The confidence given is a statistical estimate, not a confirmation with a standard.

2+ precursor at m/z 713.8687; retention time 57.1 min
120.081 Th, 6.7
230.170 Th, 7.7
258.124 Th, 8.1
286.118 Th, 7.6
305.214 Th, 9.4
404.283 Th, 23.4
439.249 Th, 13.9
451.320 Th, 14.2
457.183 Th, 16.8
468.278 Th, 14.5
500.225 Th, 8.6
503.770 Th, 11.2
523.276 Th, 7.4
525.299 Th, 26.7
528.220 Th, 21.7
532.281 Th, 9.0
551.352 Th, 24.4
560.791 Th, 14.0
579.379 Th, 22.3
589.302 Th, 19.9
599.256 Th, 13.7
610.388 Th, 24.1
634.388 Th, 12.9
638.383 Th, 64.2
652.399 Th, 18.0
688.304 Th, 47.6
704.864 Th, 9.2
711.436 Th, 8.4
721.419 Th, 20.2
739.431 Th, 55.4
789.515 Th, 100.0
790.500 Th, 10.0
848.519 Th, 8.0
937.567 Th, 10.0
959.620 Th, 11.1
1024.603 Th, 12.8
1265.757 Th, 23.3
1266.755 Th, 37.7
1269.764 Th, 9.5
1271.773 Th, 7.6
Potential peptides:
* (+304.21)-LTTLGFSHSC(+57.02) [very weak, 35%]
Measured neutral mass: 1425.723 Da
Peak identities: immonium F = 120.08 | whole tag = 305.21 | precursor-H2O++ = 704.86 | b5 = 790.50 | b6 = 937.57 | b7 = 1024.60

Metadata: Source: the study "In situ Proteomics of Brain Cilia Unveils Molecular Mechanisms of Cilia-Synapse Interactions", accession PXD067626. Organism of origin: Mus musculus. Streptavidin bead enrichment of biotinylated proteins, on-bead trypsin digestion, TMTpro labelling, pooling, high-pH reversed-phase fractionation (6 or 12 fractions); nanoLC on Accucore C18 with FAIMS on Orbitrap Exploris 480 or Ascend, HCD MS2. Sample conditions: extract: streptavidin-enriched biotinylated proteins; fraction: fraction 9. The digest was prepared with trypsin. Peptide fragmentation: HCD.